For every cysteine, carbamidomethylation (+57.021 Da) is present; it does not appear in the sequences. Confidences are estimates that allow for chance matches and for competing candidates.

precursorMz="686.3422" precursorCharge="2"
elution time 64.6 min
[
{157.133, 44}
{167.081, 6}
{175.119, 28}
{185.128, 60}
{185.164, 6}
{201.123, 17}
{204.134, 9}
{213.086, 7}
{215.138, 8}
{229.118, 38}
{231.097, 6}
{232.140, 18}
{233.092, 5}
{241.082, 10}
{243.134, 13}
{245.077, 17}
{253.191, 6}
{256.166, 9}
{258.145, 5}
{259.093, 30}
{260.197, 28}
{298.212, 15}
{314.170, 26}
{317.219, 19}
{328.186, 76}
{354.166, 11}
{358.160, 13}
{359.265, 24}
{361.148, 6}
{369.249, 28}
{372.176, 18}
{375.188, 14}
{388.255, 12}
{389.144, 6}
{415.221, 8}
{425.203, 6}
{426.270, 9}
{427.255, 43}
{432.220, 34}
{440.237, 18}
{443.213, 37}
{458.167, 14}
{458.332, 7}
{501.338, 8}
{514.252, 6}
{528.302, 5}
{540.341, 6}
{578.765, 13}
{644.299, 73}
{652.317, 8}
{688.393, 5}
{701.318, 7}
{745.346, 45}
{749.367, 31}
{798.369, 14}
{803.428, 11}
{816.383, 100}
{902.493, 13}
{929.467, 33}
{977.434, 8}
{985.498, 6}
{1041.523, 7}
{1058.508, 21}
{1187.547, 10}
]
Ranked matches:
* ALEEIATPDAEGR: 99%
Modified residues: none; Calculated monoisotopic mass: 1370.6678 Da; Share of listed intensity explained: 53%; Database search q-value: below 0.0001; Protein: Uncharacterized protein YifB (comM, Q5LWE0); Protein's organism: Ruegeria pomeroyi; Residues whose order the peaks leave open: A1-L2, P8-D9, A10-E11
Marked peaks: 175.119 [y1] | 232.140 [y2] | 432.220 [y4] | 644.299 [y6] | 745.346 [y7] | 816.383 [y8] | 929.467 [y9] | 1058.508 [y10] | 1187.547 [y11] | 185.128 [b2] | 314.170 [b3] | 443.213 [b4] | 798.369 [y8-H2O] | 425.203 [b4-H2O] | 157.133 [a2] | 415.221 [a4] | 213.086 [int PD] | 215.138 [int LE-CO] | 231.097 [int EE-CO] | 241.082 [int EE-H2O] | 243.134 [int LE] | 259.093 [int EE] | 354.166 [int LEE-H2O] | 372.176 [int LEE]

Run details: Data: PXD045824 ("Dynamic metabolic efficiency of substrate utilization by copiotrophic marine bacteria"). Organisms in this study: Alteromonas macleodii and Ruegeria pomeroyi DSS-3. Experimental condition: strain: DSS-3; material: cells; medium: acetate. Proteins were subjected to digestion with trypsin. Data were collected on Orbitrap Fusion.